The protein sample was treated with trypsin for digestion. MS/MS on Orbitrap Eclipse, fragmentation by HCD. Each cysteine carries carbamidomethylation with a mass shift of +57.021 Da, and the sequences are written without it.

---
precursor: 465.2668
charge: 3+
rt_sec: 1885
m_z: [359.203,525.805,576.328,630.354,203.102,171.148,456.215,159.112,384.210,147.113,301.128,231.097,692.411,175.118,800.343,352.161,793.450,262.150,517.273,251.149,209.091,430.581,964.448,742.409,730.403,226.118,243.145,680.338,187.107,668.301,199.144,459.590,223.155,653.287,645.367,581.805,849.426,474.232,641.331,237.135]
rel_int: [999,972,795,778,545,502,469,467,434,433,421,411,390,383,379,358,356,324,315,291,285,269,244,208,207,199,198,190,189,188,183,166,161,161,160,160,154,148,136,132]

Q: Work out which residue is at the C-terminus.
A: It is arginine (R).

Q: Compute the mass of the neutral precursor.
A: 1392.779 Da, i.e. (m/z − 1.00728) × 3.

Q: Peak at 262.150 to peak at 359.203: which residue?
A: A difference of 97.053 is observed; it matches proline (P), residue mass 97.053.

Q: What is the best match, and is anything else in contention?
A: NKTPLRPLDPSR - 99%

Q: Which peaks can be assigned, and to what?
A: y1+ at 175.118; b2-NH3+ at 226.118; b2+ at 243.145; y2+ at 262.150; y3+ at 359.203; y4-H2O+ at 456.215; p-NH3+++ at 459.590; y4+ at 474.232; y9++ at 525.805; y10++ at 576.328; b6-H2O+ at 692.411

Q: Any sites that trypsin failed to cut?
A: Missed after K2; count 1.

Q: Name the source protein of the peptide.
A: Eukaryotic translation initiation factor 4 gamma 1 isoform 1 (H671_4g11665, A0A061I4T0), residues 657 to 668; number of other genes with the same peptide: 1.